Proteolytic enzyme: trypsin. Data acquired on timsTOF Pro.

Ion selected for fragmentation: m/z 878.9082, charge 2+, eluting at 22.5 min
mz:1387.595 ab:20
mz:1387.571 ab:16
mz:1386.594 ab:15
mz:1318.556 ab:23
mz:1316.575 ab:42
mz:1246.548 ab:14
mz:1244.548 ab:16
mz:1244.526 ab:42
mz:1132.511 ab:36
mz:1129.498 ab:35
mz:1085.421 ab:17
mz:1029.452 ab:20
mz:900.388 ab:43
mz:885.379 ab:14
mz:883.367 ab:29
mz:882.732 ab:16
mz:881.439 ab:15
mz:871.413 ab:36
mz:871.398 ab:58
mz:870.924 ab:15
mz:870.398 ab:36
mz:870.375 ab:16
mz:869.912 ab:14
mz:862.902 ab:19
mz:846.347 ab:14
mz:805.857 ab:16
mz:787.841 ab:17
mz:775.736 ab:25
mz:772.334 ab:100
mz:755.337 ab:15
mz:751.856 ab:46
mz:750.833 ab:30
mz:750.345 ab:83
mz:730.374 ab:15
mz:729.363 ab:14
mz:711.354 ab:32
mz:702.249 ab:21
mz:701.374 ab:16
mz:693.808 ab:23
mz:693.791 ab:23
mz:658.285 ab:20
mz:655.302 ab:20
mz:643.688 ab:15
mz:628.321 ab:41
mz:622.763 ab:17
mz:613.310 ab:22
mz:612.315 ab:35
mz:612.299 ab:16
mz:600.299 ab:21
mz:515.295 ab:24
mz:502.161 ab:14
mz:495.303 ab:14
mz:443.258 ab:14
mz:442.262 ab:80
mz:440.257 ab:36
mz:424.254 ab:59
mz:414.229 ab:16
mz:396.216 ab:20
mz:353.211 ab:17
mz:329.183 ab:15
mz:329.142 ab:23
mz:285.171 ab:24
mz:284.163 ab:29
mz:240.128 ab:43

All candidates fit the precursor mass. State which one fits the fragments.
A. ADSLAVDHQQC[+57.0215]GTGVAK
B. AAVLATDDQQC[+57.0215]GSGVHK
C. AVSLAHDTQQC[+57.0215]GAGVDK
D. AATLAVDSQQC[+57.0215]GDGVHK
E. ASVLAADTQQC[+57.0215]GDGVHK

It is E, ASVLAADTQQC[+57.0215]GDGVHK. Matches among the b and y ions: 1 for A, 2 for B, 6 for C, 6 for D and 15 for E.

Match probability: 0.99
Identified fragments: 772.334 y7, 750.345 y14++, 442.262 b5, 424.254 b5-H2O, 900.388 y8, 240.128 b3-H2O, 1244.526 y11, 628.321 b7, 440.257 y4, 870.398 parent-NH3++, 612.315 y6, 1129.498 y10, 711.354 b8-H2O, 883.367 y8-NH3, 329.142 internal GDGV, 693.808 y13++, 658.285 y12++, 1387.595 y13 isotope, 353.211 b4-H2O, 622.763 y11++, 805.857 b16++, 701.374 a8, 1386.594 y13, 729.363 b8, 869.912 parent-H2O++